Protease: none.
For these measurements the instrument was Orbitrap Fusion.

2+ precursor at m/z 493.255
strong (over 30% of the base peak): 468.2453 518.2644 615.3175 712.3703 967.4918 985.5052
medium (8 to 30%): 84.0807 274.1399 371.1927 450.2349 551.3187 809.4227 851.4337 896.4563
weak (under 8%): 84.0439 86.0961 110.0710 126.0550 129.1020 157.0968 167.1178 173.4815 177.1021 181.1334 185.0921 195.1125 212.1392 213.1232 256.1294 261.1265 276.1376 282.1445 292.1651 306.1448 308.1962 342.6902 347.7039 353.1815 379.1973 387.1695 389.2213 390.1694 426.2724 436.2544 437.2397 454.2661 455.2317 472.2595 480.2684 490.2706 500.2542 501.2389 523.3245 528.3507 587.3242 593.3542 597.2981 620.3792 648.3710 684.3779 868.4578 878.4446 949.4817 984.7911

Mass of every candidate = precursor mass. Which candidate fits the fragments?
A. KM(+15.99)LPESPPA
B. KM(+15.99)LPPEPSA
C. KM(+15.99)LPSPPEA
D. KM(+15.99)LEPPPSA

(D)

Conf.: 0.99
Peaks accounted for: 274.1399 y3; 371.1927 y4; 468.2453 y5; 276.1376 b2; 389.2213 b3; 518.2644 b4; 615.3175 b5; 712.3703 b6; 809.4227 b7; 896.4563 b8; 256.1294 y3-H2O; 353.1815 y4-H2O; 450.2349 y5-H2O; 212.1392 b2-CH4SO; 454.2661 b4-CH4SO; 500.2542 b4-H2O; 501.2389 b4-NH3; 551.3187 b5-CH4SO; 648.3710 b6-CH4SO; 878.4446 b8-H2O; 490.2706 a4; 587.3242 a5; 684.3779 a6; 868.4578 a8; 985.5052 precursor; 157.0968 int. PS-CO; 167.1178 int. PP-CO; 185.0921 int. PS; 195.1125 int. PP; 261.1265 int. M(+15.99)L; 282.1445 int. PPS; 292.1651 int. PPP; 379.1973 int. PPPS; 390.1694 int. M(+15.99)LE; 437.2397 int. LEPP; 84.0439 imm(E-H2O); 84.0807 imm(K-NH3); 86.0961 imm(L/I)